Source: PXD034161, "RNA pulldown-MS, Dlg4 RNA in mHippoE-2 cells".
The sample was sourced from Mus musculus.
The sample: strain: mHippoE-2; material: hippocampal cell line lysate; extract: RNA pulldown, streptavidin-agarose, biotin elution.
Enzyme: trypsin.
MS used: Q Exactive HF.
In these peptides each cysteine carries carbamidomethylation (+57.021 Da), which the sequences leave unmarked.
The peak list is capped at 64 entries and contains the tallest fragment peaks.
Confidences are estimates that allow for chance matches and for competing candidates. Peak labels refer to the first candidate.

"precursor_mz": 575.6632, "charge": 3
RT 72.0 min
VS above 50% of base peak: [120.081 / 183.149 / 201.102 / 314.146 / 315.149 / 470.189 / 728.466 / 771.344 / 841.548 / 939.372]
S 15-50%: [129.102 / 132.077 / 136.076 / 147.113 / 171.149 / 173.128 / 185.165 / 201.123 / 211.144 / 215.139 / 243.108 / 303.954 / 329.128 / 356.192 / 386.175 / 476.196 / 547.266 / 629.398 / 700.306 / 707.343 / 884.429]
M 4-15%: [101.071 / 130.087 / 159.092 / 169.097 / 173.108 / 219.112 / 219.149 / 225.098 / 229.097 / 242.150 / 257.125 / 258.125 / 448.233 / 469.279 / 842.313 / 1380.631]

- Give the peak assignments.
  147.113 y1 +K, 629.398 y5, 728.466 y6 +V, 841.548 y7 +L, 225.098 b2 +SH, 700.306 b6, 771.344 b7 +A, 386.175 b7^2, 884.429 b8 +I, 129.102 y1-H2O, 130.087 y1-NH3, 707.343 b7-CH4SO, 356.192 int VQQ, 469.279 int LVQQ, 101.071 imm Q

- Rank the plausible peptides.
  SHM[Oxidation]LTNAILVQQIIK [secure, 99%]

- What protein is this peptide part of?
  Testis-expressed protein 10 (Tex10, Q3URQ0), residues 874 to 888.

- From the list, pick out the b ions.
  b2, b6, b7 and b8.